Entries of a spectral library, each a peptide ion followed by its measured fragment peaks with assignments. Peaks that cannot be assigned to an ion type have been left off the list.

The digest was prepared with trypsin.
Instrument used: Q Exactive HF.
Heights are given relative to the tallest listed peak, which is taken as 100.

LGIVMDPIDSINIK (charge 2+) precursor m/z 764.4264
129.102	14	y1-H2O
143.117	8	a2
147.112	16	y1
171.112	22	b2
256.201	6	a3
270.180	16	internal GIV
284.196	65	b3
326.172	19	internal DPI
346.140	14	internal VMD
355.269	20	a4
357.212	6	y3-NH3
374.240	23	y3
383.263	11	b4
450.261	10	y8^2
487.319	7	y4
574.354	27	y5
640.328	12	internal PIDSIN
689.377	21	y6
882.494	7	y8-NH3
899.516	100	y8
1014.540	38	y9
1145.585	43	y10
1244.641	15	y11
1250.633	7	b12-H2O
Reliability: almost certain

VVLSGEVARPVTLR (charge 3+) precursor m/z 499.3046
102.054	2	immonium E
143.117	2	internal VA-CO
158.092	4	y1-NH3
159.075	2	internal GE-CO
169.133	3	internal PV-CO
171.112	2	internal VA
171.148	52	a2
173.128	3	internal LS-CO
175.118	24	y1
185.164	4	internal VL-CO
187.070	3	internal GE
197.127	2	internal PV
199.143	22	b2
201.123	4	internal LS
213.159	2	internal VL
271.175	2	y2-NH3
274.101	4	internal SGE
373.169	2	internal SGEV
387.186	2	internal LSGE
456.292	7	y8^2
549.323	12	y10^2
585.370	8	y5
592.839	38	y11^2
640.376	5	y12-H2O^2
649.381	100	y12^2
698.915	16	y13^2
724.442	2	y6-NH3
795.485	6	y7-NH3
894.548	2	y8-NH3
1080.618	3	y10-NH3
1167.647	2	y11-NH3
Reliability: almost certain

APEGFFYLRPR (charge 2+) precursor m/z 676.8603
102.055	15	immonium E
112.087	10	immonium R-NH3
120.080	33	immonium F
136.075	20	immonium Y
141.102	56	a2
157.108	9	y1-H2O
169.096	38	b2
175.118	43	y1
187.071	10	internal EG
199.107	14	internal PE-CO
227.101	28	internal PE
272.171	39	y2
280.128	11	b3-H2O
284.124	19	internal PEG
298.139	11	b3
355.163	11	b4
411.247	10	y3-NH3
524.332	16	y4-NH3
528.290	68	y8^2
541.357	10	y4
592.812	12	y9^2
632.827	22	y10-NH3^2
641.338	100	y10^2
667.848	16	p-H2O^2
668.344	24	p-NH3^2
687.389	23	y5-NH3
704.414	15	y5
834.460	28	y6-NH3
851.483	22	y6
981.525	9	y7-NH3
998.549	10	y7
1038.548	43	y8-NH3
1055.571	20	y8
1081.536	11	b9
1167.588	28	y9-NH3
1184.620	19	y9
Reliability: almost certain

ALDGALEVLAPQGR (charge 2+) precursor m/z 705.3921
102.055	10	immonium E
157.133	46	a2
158.092	11	y1-NH3
175.119	35	y1
185.128	25	b2
242.149	10	internal GAL
244.091	43	internal DGA
286.141	11	internal LDG
300.157	12	b3
357.176	22	b4
400.220	15	a5
428.213	30	b5
440.224	22	y4-NH3
457.251	90	y4
528.287	74	y5
541.296	9	b6
641.372	94	y6
740.442	76	y7
869.481	100	y8
982.566	69	y9
1053.599	8	y10
1110.617	12	y11
1225.655	29	y12
Reliability: almost certain

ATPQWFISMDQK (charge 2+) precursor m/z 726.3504
101.071	20	immonium Q
104.053	11	immonium M
120.081	58	immonium F
129.102	45	y1-H2O
130.086	14	y1-NH3
145.096	24	a2
147.112	31	y1
159.091	17	immonium W
173.091	16	b2
257.159	27	y2-H2O
258.143	45	y2-NH3
275.171	45	y2
390.198	27	y3
412.196	42	internal PQW
521.237	17	y4
559.268	37	internal PQWF
582.776	12	y9-H2O^2
608.270	78	y5
631.795	15	y10-NH3^2
640.309	32	y10^2
672.345	12	internal PQWFI
721.353	46	y6
868.421	75	y7
1037.467	9	y8-NH3
1054.498	100	y8
1165.526	17	y9-NH3
Reliability: almost certain

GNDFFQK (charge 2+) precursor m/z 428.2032
101.070	7	immonium Q
120.080	100	immonium F
129.102	52	y1-H2O
130.086	17	y1-NH3
147.112	30	y1
155.044	14	b2-NH3
172.071	12	b2
257.159	11	y2-H2O
258.143	23	y2-NH3
270.071	6	b3-NH3
275.169	7	y2
287.097	5	b3
422.239	22	y3
569.306	7	y4
684.330	8	y5
Reliability: almost certain